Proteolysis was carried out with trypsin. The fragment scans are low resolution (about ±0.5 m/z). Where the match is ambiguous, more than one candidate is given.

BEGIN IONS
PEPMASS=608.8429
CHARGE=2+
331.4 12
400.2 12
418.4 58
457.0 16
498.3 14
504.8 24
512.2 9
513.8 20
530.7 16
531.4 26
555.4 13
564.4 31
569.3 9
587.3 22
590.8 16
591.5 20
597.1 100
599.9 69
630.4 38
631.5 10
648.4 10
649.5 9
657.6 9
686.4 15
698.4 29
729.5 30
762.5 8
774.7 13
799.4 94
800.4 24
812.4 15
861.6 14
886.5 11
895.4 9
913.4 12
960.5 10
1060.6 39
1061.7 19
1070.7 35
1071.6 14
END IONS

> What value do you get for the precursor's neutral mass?
Computed: 1215.671 Da. Method: (m/z − 1.00728) × 2.

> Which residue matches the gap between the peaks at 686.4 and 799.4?
The distance between the peaks is 113.0, which fits the residue mass of leucine or isoleucine (L/I), 113.1.

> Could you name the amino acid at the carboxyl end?
It is lysine (K).

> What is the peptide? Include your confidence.
GVSDEVVLSAIK [almost certain]

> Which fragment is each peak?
{"y4-H2O": 400.2, "y4": 418.4, "y10 2+": 530.7, "y5": 531.4, "b6-H2O": 569.3, "b6": 587.3, "precursor-H2O 2+": 599.9, "y6": 630.4, "y6 M+1": 631.5, "b7": 686.4, "y7": 729.5, "b8": 799.4, "b8 M+1": 800.4, "b9": 886.5, "y10": 1060.6, "y10 M+1": 1061.7, "b11": 1070.7, "b11 M+1": 1071.6}

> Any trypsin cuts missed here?
No.

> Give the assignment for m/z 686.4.
For m/z 686.4, the assignment is b7: the first 7 residues (GVSDEVV), charge 1+.